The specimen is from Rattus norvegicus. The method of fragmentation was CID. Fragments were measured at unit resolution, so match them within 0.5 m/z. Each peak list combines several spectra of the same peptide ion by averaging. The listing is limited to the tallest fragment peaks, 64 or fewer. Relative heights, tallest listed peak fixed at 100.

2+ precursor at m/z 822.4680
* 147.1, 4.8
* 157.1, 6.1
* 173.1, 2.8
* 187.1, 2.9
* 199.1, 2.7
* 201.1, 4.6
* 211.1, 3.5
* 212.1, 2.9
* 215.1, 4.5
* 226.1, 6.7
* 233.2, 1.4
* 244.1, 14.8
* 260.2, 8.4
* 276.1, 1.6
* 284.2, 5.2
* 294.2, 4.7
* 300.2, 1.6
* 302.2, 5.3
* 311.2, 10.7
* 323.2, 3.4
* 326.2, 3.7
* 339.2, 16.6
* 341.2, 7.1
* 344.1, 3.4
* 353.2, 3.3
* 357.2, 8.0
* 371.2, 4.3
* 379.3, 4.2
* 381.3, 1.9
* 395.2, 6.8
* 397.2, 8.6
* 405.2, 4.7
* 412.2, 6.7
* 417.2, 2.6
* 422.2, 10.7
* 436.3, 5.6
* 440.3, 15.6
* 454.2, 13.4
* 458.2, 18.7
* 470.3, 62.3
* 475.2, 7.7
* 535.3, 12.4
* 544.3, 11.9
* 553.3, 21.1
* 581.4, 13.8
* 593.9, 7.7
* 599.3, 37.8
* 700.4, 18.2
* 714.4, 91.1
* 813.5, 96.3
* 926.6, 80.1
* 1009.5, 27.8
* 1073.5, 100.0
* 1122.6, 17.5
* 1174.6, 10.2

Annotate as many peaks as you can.
147.1  y1 +K
260.2  y2 +L
470.3  y4 +PL
599.3  y5 +E
714.4  y6 +D
926.6  y8 +LV
1073.5  y9 +M(ox)
593.9  y10^2 +L
157.1  b2 +GV
244.1  b3 +S
357.2  b4 +L
458.2  b5 +T
1174.6  b11
581.4  y5-H2O
226.1  b3-H2O
339.2  b4-H2O
440.3  b5-H2O
553.3  b6-H2O
700.4  b7-H2O

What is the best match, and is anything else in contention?
GVSLTLM(ox)LVDEPLLK
Match probability: 0.99
Other possibilities: none found